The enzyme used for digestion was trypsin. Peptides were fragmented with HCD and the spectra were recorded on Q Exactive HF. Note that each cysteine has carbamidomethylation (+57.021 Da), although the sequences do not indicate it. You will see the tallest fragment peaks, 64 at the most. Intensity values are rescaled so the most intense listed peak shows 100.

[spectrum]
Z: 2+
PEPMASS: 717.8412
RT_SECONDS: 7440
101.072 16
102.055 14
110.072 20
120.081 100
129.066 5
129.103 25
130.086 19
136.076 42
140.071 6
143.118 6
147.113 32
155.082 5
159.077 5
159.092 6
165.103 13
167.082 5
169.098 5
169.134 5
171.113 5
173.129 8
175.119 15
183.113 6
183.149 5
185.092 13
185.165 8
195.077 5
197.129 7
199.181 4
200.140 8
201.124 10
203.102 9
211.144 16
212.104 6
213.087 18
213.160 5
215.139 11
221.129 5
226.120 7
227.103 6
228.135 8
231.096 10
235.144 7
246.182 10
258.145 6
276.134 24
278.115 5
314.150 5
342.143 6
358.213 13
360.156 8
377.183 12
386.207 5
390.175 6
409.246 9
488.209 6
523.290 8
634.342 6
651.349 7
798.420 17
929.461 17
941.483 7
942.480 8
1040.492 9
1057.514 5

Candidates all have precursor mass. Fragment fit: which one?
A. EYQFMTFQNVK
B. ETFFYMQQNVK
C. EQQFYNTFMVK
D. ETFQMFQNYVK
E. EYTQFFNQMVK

ETFQMFQNYVK, listed as D.

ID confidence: high, 99%
Annotated peaks: 120.081 imm F, 136.076 imm Y, 147.113 y1, 129.103 y1-H2O, 276.134 FQ internal, 130.086 y1-NH3, 213.087 b2-H2O, 929.461 y7, 798.420 y6, 101.072 imm Q, 102.055 a1, 377.183 TFQ internal, 246.182 y2, 231.096 b2, 409.246 y3, 1040.492 y8-NH3, 203.102 a2, 523.290 y4, 360.156 b3-H2O, 651.349 y5, 488.209 b4-H2O, 278.115 NY internal, 1057.514 y8